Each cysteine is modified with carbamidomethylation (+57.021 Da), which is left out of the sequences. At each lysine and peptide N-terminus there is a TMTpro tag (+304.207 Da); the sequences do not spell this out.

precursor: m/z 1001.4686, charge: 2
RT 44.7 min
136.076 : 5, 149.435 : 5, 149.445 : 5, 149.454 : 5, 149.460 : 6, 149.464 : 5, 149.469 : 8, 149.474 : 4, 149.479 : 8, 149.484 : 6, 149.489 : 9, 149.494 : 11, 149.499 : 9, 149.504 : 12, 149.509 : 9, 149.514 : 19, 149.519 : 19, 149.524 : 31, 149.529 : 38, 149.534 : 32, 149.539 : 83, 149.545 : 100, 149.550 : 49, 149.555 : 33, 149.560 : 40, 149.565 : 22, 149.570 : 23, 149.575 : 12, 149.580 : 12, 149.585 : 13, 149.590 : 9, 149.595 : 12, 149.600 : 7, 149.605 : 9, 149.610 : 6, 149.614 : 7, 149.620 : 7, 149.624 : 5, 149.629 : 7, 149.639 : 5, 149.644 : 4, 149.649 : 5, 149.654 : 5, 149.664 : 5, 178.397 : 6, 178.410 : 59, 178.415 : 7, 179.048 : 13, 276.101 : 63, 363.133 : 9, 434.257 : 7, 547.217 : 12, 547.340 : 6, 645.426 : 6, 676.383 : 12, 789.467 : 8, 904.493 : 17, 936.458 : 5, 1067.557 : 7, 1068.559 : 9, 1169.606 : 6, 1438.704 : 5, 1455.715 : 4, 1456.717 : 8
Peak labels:
- y1 +C, 179.048
- y2 +P, 276.101
- y3 +S, 363.133
- y5 +PS, 547.217
- b1 +E, 434.257
- b2 +I, 547.340
- b3 +E, 676.383
- b4 +I, 789.467
- b5 +D, 904.493
- b6 +Y, 1067.557
- b10, 1455.715
- immonium Y, 136.076
- b6 isotope, 1068.559
Rank 1: EIEIDYTGTEPSSPC - firm, 99%
PTMs: only the fixed ones
Formula: C79[13C]7H133N17[15N]2O33S
Explained intensity: 17%
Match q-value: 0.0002
Precursor neutral mass: 2000.923 Da
Stretches of unproven order: T7-E10, P11-S12

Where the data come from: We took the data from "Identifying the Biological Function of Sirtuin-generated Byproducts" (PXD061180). Species: Homo sapiens. Experimental condition: strain: HCT116; material: cell lysate; extract: soluble fraction after 48-58 °C heat gradient; multiplexed treatments: water control, O-acetyl-ADP-ribose, ADP-ribose, nicotinamide, NAD, AMP (1 mM each). Proteins were cut into peptides with trypsin. Fragmentation: HCD; instrument: Orbitrap Fusion Lumos.